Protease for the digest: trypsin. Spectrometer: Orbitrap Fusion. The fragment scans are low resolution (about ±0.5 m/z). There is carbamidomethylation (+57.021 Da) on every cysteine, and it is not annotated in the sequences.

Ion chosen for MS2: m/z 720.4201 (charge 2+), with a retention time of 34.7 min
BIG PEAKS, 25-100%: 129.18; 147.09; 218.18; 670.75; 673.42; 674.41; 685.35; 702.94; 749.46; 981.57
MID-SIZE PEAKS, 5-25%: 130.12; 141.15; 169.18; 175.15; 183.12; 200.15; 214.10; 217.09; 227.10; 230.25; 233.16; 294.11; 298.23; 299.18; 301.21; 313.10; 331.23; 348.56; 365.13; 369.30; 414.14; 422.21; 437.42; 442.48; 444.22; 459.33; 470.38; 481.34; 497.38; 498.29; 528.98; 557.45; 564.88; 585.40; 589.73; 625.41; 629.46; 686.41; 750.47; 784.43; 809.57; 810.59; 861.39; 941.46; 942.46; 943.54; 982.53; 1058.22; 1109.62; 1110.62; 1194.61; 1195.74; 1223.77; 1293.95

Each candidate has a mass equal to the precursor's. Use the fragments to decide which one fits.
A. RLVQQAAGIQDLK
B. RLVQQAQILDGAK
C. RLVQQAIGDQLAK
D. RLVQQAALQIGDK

C, namely RLVQQAIGDQLAK. Matches among the b and y ions: 9 for A, 9 for B, 14 for C and 10 for D.

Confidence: 0.99
Peak identities: 129.18 [a1+], 218.18 [y2+], 147.09 [y1+], 981.57 [b9+], 1109.62 [b10+], 1110.62 [b10+ 13C], 982.53 [b9+ 13C], 459.33 [y4+], 809.57 [b7+], 331.23 [y3+], 200.15 [y2-H2O+], 497.38 [b4+], 625.41 [b5+], 369.30 [b3+], 810.59 [b7+ 13C], 943.54 [y9+]